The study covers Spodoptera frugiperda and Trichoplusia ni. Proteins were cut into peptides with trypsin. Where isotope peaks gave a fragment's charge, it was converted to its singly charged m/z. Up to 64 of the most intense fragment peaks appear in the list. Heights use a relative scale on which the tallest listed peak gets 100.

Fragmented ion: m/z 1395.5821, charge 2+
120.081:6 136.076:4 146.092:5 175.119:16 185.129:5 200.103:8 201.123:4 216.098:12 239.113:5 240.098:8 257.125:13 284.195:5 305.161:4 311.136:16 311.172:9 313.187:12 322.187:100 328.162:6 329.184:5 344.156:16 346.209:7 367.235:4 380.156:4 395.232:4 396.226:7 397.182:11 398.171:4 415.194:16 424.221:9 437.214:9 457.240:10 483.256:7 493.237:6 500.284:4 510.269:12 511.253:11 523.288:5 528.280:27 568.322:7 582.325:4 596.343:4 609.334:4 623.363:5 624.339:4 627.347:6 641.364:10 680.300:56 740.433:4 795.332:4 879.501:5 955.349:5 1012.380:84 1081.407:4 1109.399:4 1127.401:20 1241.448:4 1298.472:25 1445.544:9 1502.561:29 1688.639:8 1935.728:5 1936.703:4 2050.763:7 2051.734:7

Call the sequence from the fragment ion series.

The precursor has m/z 1395.5821 and charge 2+, which gives a neutral mass of 2789.150 Da.

From the C-terminus, the y series, with water plus one proton (19.018) as its origin:
y1 175.119: +156.101 = R
y2 322.187: +147.068 = F
y3 437.214: +115.027 = D
y? 680.300: +243.086 = tentatively D + Q, or E + N, or G + W, order unknown
y? 795.332: +115.032 = D
y? 955.349: +160.017 = C(+57.02)
y? 1012.380: +57.031 = G
y? 1127.401: +115.021 = tentatively D
y? 1241.448: +114.047 = N
y? 1298.472: +57.024 = G
y? 1445.544: +147.072 = F
y? 1502.561: +57.017 = G
y? 1688.639: +186.078 = W
Spacing between the final y ion and MH+: 1101.52 = an unresolved gap

Take a proton (1.007) as the start and read the b series from the N-terminus:
b2 201.123: +200.116 = tentatively L/I + S, or T + V, order unknown
b3 329.184: +128.061 = Q
b4 457.240: +128.056 = Q
b5 528.280: +71.040 = A
b6 641.364: +113.084 = L/I
b7 740.433: +99.069 = V

Joining the ladders at b 740.433 and y 1688.639: 362.09 = an unresolved gap

Combined: [gap 200.116]QQALV[gap 362.09]WGFGN[gap 115.021]GC[Carbamidomethyl]D[gap 243.086]DFR. These steps give only the mass of each gap. Mass does not tell L from I, so L stands for either.

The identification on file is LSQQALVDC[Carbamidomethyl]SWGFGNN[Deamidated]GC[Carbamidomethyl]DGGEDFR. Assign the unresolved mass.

200.116 = LS (calculated 200.116)
362.09 = DC[Carbamidomethyl]S (calculated 362.090)
115.021 = N[Deamidated] (calculated 115.027)
243.086 = GGE (calculated 243.086)
Its calculated mass is 2789.145 Da, and the precursor gives 2789.150.

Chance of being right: 0.99
Marked peaks:
175.119  y1
322.187  y2
437.214  y3
680.300  y6
795.332  y7
955.349  y8
1012.380  y9
1127.401  y10
1241.448  y11
1298.472  y12
1445.544  y13
1502.561  y14
1688.639  y15
1935.728  y17
2050.763  y18
201.123  b2
329.184  b3
457.240  b4
528.280  b5
641.364  b6
740.433  b7
305.161  y2-NH3
1109.399  y10-H2O
311.172  b3-H2O
510.269  b5-H2O
511.253  b5-NH3
623.363  b6-H2O
624.339  b6-NH3
500.284  a5
185.129  internal AL
200.103  internal QA
216.098  internal SQ
257.125  internal QQ
284.195  internal ALV
313.187  internal QAL
328.162  internal QQA
344.156  internal SQQ
415.194  internal SQQA
120.081  imm. F